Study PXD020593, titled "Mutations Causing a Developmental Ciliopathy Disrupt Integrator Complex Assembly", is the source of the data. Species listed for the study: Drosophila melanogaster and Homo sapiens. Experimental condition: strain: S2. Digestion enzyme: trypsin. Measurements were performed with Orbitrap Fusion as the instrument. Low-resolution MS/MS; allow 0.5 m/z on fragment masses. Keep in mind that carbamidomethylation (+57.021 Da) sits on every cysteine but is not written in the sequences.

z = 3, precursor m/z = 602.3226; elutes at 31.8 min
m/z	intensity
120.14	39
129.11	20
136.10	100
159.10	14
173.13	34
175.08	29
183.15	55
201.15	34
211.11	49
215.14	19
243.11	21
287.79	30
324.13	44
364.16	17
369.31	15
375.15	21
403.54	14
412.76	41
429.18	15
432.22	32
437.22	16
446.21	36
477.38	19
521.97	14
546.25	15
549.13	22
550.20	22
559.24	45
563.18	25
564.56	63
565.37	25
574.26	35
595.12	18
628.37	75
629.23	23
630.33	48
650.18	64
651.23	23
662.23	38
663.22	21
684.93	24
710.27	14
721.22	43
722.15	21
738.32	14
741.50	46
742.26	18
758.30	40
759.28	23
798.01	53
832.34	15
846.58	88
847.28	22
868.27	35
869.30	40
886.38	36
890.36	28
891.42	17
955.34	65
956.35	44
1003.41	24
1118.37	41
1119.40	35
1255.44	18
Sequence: IPLLIHYSFASMWAR (prob. 99%)
Intensity explained: 55%
Measured neutral mass: 1803.946 Da
Order taken from the database: W13-A14
Ion assignments: 120.14 Imm-F, 136.10 Imm-Y, 159.10 Imm-W, 175.08 y1, 183.15 a2, 211.11 b2, 324.13 b3, 432.22 y3, 437.22 b4, 563.18 y4, 564.56 y14³⁺, 628.37 y10²⁺, 650.18 y5, 651.23 y5 13C, 684.93 y11²⁺, 721.22 y6, 722.15 y6 13C, 741.50 y12²⁺, 798.01 y13²⁺, 846.58 y14²⁺, 868.27 y7, 955.34 y8, 956.35 y8 13C, 1118.37 y9, 1119.40 y9 13C, 1255.44 y10